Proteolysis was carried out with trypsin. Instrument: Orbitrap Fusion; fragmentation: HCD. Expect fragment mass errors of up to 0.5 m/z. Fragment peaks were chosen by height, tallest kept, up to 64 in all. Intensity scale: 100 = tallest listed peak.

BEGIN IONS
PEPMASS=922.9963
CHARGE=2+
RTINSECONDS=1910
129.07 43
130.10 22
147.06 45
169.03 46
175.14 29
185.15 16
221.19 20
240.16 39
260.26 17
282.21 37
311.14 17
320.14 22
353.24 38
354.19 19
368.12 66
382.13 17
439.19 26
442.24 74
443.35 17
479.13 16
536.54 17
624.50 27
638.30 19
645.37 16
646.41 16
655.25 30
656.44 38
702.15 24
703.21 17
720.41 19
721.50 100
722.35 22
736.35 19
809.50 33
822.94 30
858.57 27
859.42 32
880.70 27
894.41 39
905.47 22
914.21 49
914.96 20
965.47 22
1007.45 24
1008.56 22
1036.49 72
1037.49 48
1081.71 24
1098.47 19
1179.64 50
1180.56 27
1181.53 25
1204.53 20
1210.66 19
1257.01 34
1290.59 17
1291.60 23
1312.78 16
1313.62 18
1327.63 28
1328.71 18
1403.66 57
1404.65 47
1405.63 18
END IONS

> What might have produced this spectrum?
APAKESAPAAAAPAAQPALAA
Certainty: very strong, 99%

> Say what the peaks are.
169.03 b2 | 240.16 b3 | 368.12 b4 | 442.24 y5 | 443.35 y5 13C | 479.13 b5-H2O | 638.30 b7-NH3 | 655.25 b7 | 809.50 y9 | 894.41 b10 | 914.21 prec-H2O++ | 965.47 b11 | 1036.49 b12 | 1037.49 b12 13C | 1204.53 b14 | 1403.66 b16 | 1404.65 b16 13C

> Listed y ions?
y5 and y9.

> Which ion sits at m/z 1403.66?
It is b16 at m/z 1403.66: the first 16 residues (APAKESAPAAAAPAAQ), charge 1+.

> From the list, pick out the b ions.
b2, b3, b4, b7, b10, b11, b12, b14 and b16.